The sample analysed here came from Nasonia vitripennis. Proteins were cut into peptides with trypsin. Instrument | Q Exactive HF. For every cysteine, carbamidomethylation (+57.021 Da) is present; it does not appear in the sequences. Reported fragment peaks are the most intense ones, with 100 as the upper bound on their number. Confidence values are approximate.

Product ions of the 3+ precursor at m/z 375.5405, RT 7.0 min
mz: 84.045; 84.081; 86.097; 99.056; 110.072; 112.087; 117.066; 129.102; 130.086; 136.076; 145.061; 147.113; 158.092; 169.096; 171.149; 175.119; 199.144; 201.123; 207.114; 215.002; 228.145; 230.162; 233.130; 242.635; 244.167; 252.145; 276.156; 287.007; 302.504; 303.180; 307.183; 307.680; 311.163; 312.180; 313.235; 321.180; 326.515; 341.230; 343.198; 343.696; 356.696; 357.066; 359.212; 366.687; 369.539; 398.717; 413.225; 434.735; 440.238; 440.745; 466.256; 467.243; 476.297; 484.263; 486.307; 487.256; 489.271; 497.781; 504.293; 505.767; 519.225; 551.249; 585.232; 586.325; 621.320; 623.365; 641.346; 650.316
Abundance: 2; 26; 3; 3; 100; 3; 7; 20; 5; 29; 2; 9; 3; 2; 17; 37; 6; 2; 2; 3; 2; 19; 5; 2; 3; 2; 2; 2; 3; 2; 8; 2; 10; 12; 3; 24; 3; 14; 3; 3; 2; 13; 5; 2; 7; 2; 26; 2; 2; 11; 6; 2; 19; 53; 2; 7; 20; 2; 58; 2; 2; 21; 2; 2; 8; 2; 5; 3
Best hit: RAIYHATHR (near certain)
Modifications: none | Calculated monoisotopic mass: 1123.5999 Da | Error: -0.2 ppm | Share of listed intensity explained: 62% | Cleavages seen: 7 of 8 | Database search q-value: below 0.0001 | From protein: proteasome endopeptidase complex (A0A7M7T7S8) | Location: 230-238 | Organism: Nasonia vitripennis | Residues whose order the peaks leave open: R1-A2
Explained peaks: imm L/I 86.097, imm H 110.072, imm R-17 112.087, imm Y 136.076, y1-17 158.092, y1 175.119, y3^2 207.114, b2 228.145, y4^2 242.635, y5^2 311.163, y2 312.180, a3 313.235, b5^2 321.180, b3 341.230, b6^2 356.696, parent-18^3 369.539, y3 413.225, y7-18^2 440.238, y4-18 466.256, y4-17 467.243, a4 476.297, y4 484.263, b4 504.293, y5 621.320, b5 641.346